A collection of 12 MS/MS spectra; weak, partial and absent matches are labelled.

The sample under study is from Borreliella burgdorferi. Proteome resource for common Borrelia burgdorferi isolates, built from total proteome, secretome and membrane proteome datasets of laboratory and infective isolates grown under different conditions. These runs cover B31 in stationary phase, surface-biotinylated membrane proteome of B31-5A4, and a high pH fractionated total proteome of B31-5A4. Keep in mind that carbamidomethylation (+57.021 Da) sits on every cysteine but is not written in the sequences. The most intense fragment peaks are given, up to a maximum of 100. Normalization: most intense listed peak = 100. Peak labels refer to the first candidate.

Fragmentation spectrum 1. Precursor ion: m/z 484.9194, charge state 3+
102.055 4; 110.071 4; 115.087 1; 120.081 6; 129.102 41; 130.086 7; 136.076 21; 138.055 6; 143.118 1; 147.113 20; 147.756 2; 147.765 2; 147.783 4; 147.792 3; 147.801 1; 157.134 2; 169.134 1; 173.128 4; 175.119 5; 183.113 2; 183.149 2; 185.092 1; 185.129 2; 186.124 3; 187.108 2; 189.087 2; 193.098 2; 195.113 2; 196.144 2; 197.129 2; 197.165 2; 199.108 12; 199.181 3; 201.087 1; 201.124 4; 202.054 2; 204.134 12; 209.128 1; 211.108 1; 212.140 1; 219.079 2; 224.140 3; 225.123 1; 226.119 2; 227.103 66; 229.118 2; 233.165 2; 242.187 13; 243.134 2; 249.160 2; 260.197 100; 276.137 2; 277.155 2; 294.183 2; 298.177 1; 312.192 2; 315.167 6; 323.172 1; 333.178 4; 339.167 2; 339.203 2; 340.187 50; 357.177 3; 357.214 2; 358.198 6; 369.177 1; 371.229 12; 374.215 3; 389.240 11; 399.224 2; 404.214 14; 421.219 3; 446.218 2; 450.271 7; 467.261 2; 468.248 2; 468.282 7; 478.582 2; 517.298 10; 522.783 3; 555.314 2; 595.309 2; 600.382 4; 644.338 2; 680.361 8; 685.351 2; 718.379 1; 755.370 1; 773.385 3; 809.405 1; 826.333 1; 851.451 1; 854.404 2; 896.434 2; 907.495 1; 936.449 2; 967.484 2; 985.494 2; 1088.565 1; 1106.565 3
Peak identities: y1 (147.113), y2 (204.134), y3 (333.178), y4 (404.214), y5 (517.298), y6 (680.361), y7 (809.405), y8 (896.434), y10 (1106.565), b2 (219.079), b6 (644.338), b7 (773.385), b8 (936.449), y1-H2O (129.102), y1-NH3 (130.086), y2-H2O (186.124), y2-NH3 (187.108), y3-H2O (315.167), y10-H2O (1088.565), b7-H2O (755.370), int. PLS (298.177), imm E (102.055), imm Y (136.076)
Best hit: AM(+15.99)KPLSEYLAEGK
Match confidence: 99%
Precursor mass error: +2.3 ppm; Share of listed intensity explained: 28%; Measured neutral mass: 1451.736 Da

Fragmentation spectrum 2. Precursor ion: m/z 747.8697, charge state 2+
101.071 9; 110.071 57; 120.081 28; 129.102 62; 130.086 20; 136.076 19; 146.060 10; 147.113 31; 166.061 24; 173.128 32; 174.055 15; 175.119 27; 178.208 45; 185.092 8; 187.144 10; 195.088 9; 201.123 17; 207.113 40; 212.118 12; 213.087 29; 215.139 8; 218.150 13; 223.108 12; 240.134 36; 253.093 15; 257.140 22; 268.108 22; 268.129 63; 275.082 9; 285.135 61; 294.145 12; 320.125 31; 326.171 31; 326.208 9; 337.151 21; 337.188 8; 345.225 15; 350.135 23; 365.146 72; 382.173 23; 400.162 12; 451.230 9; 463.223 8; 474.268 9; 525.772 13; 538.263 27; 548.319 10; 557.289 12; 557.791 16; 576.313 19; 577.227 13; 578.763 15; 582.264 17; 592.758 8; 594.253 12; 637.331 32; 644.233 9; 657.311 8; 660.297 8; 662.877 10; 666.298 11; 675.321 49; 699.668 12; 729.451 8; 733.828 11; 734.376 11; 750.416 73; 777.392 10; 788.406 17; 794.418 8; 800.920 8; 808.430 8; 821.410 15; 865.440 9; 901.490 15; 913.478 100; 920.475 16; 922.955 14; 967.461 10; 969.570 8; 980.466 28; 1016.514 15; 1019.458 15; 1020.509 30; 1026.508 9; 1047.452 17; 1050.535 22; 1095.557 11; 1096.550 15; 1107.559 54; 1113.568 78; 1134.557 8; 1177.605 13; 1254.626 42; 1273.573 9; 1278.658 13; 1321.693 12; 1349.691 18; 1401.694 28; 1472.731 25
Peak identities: no assignments
Best hit: unknown
Measured neutral mass: 1493.725 Da

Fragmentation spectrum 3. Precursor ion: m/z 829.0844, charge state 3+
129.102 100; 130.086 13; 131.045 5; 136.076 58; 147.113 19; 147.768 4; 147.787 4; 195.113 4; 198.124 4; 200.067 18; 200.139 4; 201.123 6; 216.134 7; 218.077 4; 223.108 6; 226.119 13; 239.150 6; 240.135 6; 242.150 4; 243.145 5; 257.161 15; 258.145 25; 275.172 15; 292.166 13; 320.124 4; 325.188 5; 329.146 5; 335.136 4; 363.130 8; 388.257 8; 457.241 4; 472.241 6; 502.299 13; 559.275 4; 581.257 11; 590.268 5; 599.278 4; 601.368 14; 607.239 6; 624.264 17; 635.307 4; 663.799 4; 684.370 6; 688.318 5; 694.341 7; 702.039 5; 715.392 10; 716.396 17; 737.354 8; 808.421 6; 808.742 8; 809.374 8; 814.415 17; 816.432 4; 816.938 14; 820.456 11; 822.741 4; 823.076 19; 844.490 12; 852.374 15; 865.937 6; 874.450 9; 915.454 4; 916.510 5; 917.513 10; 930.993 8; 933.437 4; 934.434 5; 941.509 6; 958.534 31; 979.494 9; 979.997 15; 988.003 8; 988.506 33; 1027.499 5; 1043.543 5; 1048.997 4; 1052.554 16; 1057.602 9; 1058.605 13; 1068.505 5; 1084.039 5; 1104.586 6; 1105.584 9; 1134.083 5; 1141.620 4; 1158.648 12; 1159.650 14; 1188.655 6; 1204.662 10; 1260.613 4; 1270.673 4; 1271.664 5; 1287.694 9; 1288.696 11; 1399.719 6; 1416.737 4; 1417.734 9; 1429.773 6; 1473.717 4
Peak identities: no assignments
Best hit: unknown
Measured neutral mass: 2484.231 Da

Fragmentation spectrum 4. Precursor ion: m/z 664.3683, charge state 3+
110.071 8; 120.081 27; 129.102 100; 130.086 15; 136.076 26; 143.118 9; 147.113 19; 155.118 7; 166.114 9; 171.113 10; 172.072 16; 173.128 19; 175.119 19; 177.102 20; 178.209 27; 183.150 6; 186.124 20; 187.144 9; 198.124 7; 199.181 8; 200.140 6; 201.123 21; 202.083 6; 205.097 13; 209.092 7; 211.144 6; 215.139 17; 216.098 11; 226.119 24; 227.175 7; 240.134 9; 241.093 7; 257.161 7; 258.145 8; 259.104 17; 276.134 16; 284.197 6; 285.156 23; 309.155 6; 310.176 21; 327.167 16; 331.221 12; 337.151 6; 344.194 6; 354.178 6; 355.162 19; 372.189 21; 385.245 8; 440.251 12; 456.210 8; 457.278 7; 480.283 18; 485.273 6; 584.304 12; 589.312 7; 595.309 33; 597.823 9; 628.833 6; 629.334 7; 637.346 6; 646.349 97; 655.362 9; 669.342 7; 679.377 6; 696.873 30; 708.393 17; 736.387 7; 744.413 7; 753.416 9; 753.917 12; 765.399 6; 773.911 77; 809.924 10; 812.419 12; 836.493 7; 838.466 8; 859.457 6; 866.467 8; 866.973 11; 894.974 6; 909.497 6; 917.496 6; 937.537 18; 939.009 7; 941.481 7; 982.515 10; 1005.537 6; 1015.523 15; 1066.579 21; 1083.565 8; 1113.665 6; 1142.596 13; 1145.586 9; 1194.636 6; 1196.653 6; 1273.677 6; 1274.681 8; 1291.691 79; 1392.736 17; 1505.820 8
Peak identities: y1 (147.113), y2 (310.176), y4 (480.283), y5 (595.309), y6 (708.393), y7 (836.493), y8 (937.537), y9 (1066.579), y10 (1194.636), y10(2+) (597.823), y11 (1291.691), y11(2+) (646.349), y12 (1392.736), y12(2+) (696.873), y13 (1505.820), y13(2+) (753.416), y15(2+) (838.466), y17(2+) (939.009), b2 (201.123), b4 (372.189), b5 (485.273), y1-H2O (129.102), y1-NH3 (130.086), y10-NH3(2+) (589.312), y11-H2O (1273.677), y11-H2O(2+) (637.346), y13-H2O(2+) (744.413), b4-H2O (354.178), b4-NH3 (355.162), a2 (173.128), a4 (344.194), a5 (457.278), int. GI-CO (143.118), int. GI (171.113), int. NG (172.072), int. LT-CO (187.144), int. PQ-CO (198.124), int. IL-CO (199.181), int. SN (202.083), int. LT (215.139), int. PQ (226.119), int. IL (227.175), int. SNG-H2O (241.093), int. SNG (259.104), int. GIL (284.197), int. NGI (285.156), int. TPQ-H2O (309.155), int. TPQ (327.167), int. GILT (385.245), int. LTPQ (440.251), int. TPQE (456.210), int. PQETK (584.304), imm Y (136.076), y13(2+) iso1 (753.917), y11-H2O iso1 (1274.681)
Best hit: LSNGILTPQETKIN(+0.98)GIYK as its M+1 isotope
Match confidence: 99%
Share of listed intensity explained: 65%; Measured neutral mass: 1990.083 Da (M+1 peak)

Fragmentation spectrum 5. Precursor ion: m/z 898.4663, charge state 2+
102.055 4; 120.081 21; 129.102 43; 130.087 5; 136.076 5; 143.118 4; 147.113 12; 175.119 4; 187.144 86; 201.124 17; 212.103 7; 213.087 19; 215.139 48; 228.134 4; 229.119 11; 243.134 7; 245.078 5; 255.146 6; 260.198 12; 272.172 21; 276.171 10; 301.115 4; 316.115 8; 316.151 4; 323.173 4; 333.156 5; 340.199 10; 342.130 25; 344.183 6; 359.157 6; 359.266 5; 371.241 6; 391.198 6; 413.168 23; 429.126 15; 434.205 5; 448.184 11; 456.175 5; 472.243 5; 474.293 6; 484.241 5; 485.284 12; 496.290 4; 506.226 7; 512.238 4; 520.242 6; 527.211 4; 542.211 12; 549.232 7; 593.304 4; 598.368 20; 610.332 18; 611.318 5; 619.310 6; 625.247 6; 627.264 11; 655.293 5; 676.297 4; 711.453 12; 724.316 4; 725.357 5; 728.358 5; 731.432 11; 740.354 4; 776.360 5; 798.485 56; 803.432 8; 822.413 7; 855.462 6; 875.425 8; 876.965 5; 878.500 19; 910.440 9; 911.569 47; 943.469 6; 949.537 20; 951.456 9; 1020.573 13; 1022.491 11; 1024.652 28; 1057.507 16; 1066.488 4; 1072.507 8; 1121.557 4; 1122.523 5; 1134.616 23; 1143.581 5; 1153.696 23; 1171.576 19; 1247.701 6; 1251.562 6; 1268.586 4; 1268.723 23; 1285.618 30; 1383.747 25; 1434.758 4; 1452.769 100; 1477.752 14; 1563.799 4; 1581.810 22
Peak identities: no assignments
Best hit: no confident match
Measured neutral mass: 1794.918 Da

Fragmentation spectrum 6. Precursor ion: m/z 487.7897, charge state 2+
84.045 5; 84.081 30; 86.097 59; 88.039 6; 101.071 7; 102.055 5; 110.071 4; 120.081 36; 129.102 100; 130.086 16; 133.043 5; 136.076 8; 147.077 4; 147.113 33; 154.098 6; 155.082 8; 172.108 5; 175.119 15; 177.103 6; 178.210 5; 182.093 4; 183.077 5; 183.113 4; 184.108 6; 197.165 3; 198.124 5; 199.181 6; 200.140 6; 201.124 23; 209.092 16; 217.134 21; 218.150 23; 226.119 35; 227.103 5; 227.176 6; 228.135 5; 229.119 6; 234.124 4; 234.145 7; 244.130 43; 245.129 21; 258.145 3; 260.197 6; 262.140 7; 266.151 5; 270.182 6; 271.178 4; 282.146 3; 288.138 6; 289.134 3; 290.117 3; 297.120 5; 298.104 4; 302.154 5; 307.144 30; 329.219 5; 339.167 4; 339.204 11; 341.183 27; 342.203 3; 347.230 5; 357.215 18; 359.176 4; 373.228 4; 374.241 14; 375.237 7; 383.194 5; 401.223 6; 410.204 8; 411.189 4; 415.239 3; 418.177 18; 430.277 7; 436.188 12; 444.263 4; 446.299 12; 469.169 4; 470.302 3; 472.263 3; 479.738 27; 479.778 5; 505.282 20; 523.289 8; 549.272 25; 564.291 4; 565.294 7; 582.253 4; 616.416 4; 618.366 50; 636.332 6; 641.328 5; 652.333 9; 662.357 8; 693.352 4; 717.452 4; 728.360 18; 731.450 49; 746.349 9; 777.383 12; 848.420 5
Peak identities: y1 (147.113), y2 (260.197), y5 (618.366), y6 (731.450), b2 (244.130), b3 (357.215), y1-H2O (129.102), y1-NH3 (130.086), b2-H2O (226.119), b2-NH3 (227.103), b3-H2O (339.204), a3 (329.219), int. WTA (359.176), int. IWT (401.223), int. IWTA (472.263), imm K-NH3 (84.081), imm L/I (86.097)
Best hit: KN(+0.98)IWTALK
Match confidence: 85%
Could also be: N(+0.98)KIWTALK 10%
Precursor mass error: +5.3 ppm; Share of listed intensity explained: 40%; Measured neutral mass: 973.565 Da

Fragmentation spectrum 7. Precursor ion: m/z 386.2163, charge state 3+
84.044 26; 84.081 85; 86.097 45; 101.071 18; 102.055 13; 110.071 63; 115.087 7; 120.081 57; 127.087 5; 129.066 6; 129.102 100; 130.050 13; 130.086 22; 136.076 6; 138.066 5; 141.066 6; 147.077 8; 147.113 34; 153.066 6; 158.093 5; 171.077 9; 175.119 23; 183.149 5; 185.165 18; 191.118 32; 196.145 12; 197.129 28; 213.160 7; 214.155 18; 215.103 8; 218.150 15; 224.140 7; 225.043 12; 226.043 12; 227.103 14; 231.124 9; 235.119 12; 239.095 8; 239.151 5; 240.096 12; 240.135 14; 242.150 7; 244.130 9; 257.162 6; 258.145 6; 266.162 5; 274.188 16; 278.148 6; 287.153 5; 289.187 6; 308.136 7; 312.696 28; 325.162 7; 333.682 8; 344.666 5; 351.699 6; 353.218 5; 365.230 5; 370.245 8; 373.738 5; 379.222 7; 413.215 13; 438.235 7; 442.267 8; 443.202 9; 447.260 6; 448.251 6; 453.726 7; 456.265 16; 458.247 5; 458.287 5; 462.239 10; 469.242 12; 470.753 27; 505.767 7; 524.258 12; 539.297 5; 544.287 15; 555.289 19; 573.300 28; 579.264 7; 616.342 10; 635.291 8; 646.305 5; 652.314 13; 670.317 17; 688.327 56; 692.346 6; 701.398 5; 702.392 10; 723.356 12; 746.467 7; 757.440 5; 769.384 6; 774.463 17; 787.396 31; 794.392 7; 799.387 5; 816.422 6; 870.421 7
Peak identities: no assignments
Best hit: unknown
Measured neutral mass: 1155.627 Da

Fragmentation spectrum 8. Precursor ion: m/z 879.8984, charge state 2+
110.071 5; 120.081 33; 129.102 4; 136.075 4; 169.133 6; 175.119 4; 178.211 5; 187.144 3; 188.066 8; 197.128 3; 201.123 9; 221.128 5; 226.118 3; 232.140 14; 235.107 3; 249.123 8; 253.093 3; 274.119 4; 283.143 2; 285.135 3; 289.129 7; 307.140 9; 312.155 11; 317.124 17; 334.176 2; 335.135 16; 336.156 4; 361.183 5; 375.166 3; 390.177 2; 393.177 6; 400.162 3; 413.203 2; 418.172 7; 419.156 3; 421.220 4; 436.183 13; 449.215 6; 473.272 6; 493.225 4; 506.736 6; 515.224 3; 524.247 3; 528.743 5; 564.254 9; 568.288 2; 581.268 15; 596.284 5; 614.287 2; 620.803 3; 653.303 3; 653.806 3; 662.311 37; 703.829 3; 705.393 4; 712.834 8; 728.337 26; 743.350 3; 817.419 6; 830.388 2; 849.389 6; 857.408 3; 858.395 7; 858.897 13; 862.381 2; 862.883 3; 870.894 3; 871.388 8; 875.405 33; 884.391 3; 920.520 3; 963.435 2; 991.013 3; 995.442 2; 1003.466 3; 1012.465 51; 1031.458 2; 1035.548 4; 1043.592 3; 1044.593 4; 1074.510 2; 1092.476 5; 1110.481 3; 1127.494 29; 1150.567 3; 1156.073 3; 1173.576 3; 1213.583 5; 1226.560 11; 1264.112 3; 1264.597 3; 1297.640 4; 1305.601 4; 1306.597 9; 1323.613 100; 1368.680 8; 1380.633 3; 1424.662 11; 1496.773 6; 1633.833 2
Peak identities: y1 (175.119), y2 (232.140), y3 (361.183), y4 (524.247), y5 (581.268), y6 (728.337), y7 (875.405), y8 (1012.465), y8(2+) (506.736), y9 (1127.494), y9(2+) (564.254), y10 (1226.560), y11 (1323.613), y11(2+) (662.311), y12 (1424.662), y12(2+) (712.834), y8-NH3 (995.442), y11-H2O (1305.601), y11-NH3 (1306.597), y11-H2O(2+) (653.303), y12-H2O(2+) (703.829), p-NH3(2+) (870.894), int. PV-CO (169.133), int. PV (197.128), int. FT-CO (221.128), int. SF (235.107), int. FT (249.123), int. DH (253.093), int. HF (285.135), int. PVD (312.155), int. SFT (336.156), int. DHF (400.162), int. TPVD (413.203), int. PVDH (449.215), int. FFGY (515.224), int. PVDHF (596.284), int. PVDHFF (743.350), imm H (110.071), imm F (120.081), imm Y (136.075), y11-H2O(2+) iso1 (653.806), p-NH3(2+) iso1 (871.388)
Best hit: (+42.01)-GSFTPVDHFFGYEGR as its M+1 isotope
Match confidence: 99%
Share of listed intensity explained: 65%; Measured neutral mass: 1757.782 Da (M+1 peak)

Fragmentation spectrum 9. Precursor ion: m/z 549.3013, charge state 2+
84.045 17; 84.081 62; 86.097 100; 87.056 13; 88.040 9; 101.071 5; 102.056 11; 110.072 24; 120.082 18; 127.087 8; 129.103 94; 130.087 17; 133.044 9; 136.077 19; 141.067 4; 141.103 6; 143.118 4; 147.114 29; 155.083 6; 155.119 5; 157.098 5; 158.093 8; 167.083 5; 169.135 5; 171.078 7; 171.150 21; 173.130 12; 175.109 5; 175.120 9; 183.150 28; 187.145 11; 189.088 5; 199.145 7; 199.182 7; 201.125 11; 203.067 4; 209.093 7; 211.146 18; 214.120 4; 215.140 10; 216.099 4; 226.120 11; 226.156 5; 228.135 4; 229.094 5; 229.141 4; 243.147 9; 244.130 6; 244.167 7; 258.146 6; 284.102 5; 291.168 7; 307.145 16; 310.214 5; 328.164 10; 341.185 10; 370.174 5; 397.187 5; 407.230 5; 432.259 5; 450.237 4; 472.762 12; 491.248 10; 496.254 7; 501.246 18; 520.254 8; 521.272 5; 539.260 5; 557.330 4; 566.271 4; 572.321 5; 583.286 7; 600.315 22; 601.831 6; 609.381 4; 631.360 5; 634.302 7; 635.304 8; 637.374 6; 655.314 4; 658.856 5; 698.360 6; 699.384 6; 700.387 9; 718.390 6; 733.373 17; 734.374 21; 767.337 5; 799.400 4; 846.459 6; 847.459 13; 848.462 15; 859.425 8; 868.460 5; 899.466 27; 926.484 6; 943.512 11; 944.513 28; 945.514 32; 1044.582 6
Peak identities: no assignments
Best hit: unassigned
Measured neutral mass: 1096.588 Da

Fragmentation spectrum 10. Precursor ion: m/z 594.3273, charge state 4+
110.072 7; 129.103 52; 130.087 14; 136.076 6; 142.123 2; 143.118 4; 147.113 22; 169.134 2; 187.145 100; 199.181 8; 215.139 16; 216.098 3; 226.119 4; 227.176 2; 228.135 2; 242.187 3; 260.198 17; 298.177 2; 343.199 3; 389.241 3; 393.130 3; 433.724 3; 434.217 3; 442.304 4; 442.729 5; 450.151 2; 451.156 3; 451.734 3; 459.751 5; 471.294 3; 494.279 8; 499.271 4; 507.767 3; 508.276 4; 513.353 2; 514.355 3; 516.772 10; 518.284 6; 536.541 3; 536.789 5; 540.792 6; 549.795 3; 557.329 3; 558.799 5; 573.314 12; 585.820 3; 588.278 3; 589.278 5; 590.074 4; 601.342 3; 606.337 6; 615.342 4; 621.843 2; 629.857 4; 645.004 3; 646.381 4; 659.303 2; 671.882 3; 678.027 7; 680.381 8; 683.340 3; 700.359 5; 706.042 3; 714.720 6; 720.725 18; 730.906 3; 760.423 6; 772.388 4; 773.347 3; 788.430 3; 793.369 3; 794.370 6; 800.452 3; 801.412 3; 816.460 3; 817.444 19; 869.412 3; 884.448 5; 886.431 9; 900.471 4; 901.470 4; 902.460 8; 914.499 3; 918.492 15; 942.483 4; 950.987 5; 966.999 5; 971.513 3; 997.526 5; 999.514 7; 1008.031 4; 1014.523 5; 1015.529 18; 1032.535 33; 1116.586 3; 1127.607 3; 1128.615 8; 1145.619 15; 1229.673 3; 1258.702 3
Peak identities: no assignments
Best hit: unassigned
Measured neutral mass: 2373.280 Da

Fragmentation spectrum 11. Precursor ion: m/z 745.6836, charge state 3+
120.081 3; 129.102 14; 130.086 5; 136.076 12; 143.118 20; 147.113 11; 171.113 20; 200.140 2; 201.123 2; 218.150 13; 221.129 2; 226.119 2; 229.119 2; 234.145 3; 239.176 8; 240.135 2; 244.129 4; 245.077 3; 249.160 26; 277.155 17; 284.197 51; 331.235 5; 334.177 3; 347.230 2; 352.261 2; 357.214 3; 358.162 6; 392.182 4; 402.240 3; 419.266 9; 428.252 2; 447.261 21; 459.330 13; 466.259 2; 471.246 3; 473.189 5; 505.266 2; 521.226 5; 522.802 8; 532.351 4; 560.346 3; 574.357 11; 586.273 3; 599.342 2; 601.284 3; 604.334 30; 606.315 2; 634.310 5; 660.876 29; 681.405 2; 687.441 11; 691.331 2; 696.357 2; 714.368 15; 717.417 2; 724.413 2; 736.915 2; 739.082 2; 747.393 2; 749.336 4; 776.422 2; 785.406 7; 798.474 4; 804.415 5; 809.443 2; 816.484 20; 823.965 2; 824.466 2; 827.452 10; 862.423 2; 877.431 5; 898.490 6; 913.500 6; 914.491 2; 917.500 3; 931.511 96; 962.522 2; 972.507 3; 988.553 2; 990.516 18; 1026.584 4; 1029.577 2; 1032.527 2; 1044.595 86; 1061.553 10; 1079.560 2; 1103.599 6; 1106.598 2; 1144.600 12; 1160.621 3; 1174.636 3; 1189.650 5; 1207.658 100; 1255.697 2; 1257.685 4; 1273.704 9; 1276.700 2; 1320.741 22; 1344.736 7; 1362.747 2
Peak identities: no assignments
Best hit: no reliable match
Measured neutral mass: 2234.029 Da

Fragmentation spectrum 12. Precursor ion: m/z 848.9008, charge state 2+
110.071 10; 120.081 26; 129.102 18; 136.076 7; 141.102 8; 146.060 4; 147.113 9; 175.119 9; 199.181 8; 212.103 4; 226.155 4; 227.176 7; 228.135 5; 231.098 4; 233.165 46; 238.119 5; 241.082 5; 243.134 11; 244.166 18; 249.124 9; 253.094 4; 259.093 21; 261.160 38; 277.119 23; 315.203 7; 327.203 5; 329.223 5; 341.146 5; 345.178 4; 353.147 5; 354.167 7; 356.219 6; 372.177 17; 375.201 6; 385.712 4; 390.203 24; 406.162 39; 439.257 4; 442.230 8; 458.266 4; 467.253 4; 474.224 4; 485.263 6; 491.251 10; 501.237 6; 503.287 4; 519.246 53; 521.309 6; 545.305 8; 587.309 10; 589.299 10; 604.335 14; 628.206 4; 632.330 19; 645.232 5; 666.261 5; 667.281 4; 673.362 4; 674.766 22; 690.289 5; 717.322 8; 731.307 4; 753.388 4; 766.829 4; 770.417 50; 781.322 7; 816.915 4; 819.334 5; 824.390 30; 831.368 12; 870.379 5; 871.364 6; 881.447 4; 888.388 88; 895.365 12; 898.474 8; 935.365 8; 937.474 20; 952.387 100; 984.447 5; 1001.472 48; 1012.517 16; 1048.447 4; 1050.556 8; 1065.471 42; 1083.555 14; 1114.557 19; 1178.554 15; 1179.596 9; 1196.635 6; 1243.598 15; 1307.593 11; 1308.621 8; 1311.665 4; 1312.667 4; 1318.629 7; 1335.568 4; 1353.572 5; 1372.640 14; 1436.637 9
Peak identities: y1 (147.113), y2 (244.166), y5 (667.281), y6 (781.322), y7 (895.365), y8 (952.387), y9 (1065.471), y10 (1178.554), y11 (1307.593), y12 (1436.637), b2 (261.160), b3 (390.203), b4 (519.246), b5 (632.330), y1-H2O (129.102), y2-H2O (226.155), y3-CH4SO (327.203), y6-CH4SO (717.322), y7-CH4SO (831.368), y8-CH4SO (888.388), y8-NH3 (935.365), y9-CH4SO (1001.472), y9-NH3 (1048.447), y10-CH4SO (1114.557), y11-CH4SO (1243.598), y12-CH4SO (1372.640), b4-H2O (501.237), b8-H2O (898.474), b9-H2O (1012.517), a2 (233.165), a4 (491.251), a5 (604.335), int. EEL-H2O (354.167), int. ELI (356.219), int. EEL (372.177), int. FEE (406.162), int. EELI (485.263), imm F (120.081)
Best hit: IFEELIGNNM(+15.99)EM(+15.99)PK
Match confidence: 99%
Precursor mass error: +1.3 ppm; Share of listed intensity explained: 62%; Measured neutral mass: 1695.787 Da